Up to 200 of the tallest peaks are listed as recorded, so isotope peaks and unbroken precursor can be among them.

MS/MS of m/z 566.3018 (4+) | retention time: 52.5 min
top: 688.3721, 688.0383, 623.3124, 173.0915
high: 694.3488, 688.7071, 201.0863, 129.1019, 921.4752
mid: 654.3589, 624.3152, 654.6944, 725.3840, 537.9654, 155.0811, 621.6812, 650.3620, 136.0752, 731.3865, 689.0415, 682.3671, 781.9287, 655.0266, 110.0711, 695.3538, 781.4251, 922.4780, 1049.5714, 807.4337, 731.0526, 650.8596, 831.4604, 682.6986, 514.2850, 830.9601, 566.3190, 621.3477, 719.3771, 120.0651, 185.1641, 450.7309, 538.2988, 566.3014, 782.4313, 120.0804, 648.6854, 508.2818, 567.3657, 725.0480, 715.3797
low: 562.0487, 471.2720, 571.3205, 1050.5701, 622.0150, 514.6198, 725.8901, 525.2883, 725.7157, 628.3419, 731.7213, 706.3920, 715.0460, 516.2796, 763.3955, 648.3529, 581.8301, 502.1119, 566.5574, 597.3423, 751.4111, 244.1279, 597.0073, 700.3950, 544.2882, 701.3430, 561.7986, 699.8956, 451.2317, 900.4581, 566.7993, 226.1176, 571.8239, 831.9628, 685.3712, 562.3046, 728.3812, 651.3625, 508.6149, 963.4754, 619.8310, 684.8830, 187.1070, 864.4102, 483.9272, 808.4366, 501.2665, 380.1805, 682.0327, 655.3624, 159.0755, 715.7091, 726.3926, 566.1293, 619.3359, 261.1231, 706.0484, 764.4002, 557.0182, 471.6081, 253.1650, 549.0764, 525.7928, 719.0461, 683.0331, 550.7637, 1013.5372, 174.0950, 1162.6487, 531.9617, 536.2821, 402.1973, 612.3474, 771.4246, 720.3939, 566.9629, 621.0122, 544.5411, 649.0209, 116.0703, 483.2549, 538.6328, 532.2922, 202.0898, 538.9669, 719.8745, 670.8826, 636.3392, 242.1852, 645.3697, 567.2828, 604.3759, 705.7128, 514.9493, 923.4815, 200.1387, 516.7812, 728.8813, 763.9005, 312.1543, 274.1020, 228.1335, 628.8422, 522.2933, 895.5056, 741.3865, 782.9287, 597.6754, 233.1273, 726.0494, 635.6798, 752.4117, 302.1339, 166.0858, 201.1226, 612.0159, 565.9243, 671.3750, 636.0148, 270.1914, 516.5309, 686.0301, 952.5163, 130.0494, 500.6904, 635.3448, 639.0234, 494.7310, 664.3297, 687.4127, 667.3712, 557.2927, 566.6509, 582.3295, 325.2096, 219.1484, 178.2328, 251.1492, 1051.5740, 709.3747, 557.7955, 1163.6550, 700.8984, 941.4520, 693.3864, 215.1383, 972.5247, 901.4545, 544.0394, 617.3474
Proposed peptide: AETGDKVYVHLKNLASRPYT, 99%
Mods: none
Molecular formula: C101H160N28O31
Theoretical neutral mass: 2261.1804 Da
Intensity explained: 62%
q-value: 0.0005
Source protein: Ceruloplasmin (CP, P00450)
Residues: 99-118
Species: Homo sapiens
Order not shown by the fragments: P18-Y19
Annotated peaks: 110.0711 imm. H, 120.0651 y1, 136.0752 imm. Y, 159.0755 int TG, 173.0915 a2, 174.0950 a2 isotope, 200.1387 int NL-CO, 201.0863 b2, 202.0898 b2 isotope, 228.1335 int NL, 233.1273 int PY-CO, 242.1852 int LK, 244.1279 int DK, 251.1492 int HL, 261.1231 int PY, 274.1020 int TGD, 302.1339 b3, 380.1805 y3, 402.1973 int TGDK, 516.2796 y9-H2O^2, 516.7812 y9-H2O^2 isotope, 525.2883 y9^2, 525.7928 y9^2 isotope, 536.2821 y4, 561.7986 p-H2O^4, 562.0487 p-NH3^4, 562.3046 p-NH3^4 isotope, 566.3014 p^4, 566.5574 p^4 isotope, 581.8301 y10^2, 582.3295 y10^2 isotope, 597.0073 y15^3, 597.3423 y15^3 isotope, 597.6754 y15^3 2nd isotope, 623.3124 y5, 624.3152 y5 isotope, 628.3419 b17^3, 635.3448 y16^3, 635.6798 y16^3 isotope, 636.0148 y16^3 2nd isotope, 650.3620 y11^2, 650.8596 y11^2 isotope, 651.3625 y11^2 2nd isotope, 654.3589 y17^3, 654.6944 y17^3 isotope, 655.0266 y17^3 2nd isotope, 655.3624 y17^3 3rd isotope, 688.0383 y18^3, 688.3721 y18^3 isotope, 688.7071 y18^3 2nd isotope, 689.0415 y18^3 3rd isotope, 694.3488 y6, 695.3538 y6 isotope, 699.8956 y12^2, 700.3950 y12^2 isotope, 700.8984 y12^2 2nd isotope, 701.3430 b7, 715.0460 b19^3, 715.3797 b19^3 isotope, 715.7091 b19^3 2nd isotope, 719.3771 b13-H2O^2, 719.8745 b13-H2O^2 isotope, 728.3812 b13^2, 728.8813 b13^2 isotope, 731.0526 y19^3, 731.3865 y19^3 isotope, 731.7213 y19^3 2nd isotope, 781.4251 y13^2, 781.9287 y13^2 isotope, 782.4313 y13^2 2nd isotope, 782.9287 y13^2 3rd isotope, 807.4337 y7, 808.4366 y7 isotope, 830.9601 y14^2, 831.4604 y14^2 isotope, 831.9628 y14^2 2nd isotope, 864.4102 b8, 921.4752 y8, 922.4780 y8 isotope, 923.4815 y8 2nd isotope, 952.5163 y16^2, 963.4754 b9, 972.5247 y17-NH3^2, 1049.5714 y9, 1050.5701 y9 isotope, 1051.5740 y9 2nd isotope, 1162.6487 y10, 1163.6550 y10 isotope

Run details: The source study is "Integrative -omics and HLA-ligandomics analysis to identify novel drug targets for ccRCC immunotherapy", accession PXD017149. Sample species: Homo sapiens. Conditions of this sample: material: tumor tissue; clinical group: clear cell renal cell carcinoma; extract: HLA class II peptides (Tü39 and L243 immunoprecipitation). These peptides were analyzed without prior protease digestion. Which instrument and fragmentation? LTQ Orbitrap and HCD.